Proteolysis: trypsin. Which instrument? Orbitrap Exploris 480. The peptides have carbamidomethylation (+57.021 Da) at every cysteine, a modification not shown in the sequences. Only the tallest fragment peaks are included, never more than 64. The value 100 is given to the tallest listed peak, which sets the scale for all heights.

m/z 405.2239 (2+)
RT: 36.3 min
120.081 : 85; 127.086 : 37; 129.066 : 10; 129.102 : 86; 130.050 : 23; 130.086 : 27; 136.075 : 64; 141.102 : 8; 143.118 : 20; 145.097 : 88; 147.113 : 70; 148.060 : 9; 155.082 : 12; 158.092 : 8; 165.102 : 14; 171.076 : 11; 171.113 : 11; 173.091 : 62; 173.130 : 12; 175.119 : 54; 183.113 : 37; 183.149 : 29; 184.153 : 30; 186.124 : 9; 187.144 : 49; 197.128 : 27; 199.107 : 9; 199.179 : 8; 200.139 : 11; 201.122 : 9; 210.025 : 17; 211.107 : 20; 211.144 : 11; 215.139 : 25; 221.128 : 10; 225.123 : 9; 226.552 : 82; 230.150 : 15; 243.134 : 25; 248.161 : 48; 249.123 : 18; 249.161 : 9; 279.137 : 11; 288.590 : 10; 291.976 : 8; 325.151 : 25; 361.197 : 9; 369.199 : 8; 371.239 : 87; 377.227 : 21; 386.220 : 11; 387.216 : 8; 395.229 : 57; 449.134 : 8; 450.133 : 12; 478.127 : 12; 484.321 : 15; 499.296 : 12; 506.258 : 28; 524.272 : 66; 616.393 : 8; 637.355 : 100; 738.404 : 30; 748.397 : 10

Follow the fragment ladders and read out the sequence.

The precursor at m/z 405.2239 with charge 2+ has a neutral mass of 808.433 Da.

Series: y; read from: C-terminus; start: water plus a proton (19.018):
y1 147.113: +128.095 = K
y2 248.161: +101.048 = T
y3 395.229: +147.068 = F
y4 524.272: +129.043 = E
y5 637.355: +113.083 = L/I
y6 738.404: +101.049 = T
The last y ion falls 71.04 short of MH+, which corresponds to A

The spectrum matches ATLEFTK, whose calculated mass is 808.433 Da. Note that the steps do not separate L from I.

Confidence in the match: very high, 99%
Peak assignments: 147.113 -> y1 | 248.161 -> y2 | 395.229 -> y3 | 524.272 -> y4 | 637.355 -> y5 | 738.404 -> y6 | 173.091 -> b2 | 129.102 -> y1-H2O | 130.086 -> y1-NH3 | 230.150 -> y2-H2O | 506.258 -> y4-H2O | 361.197 -> y6-NH3^2+ | 155.082 -> b2-H2O | 145.097 -> a2 | 120.081 -> immonium F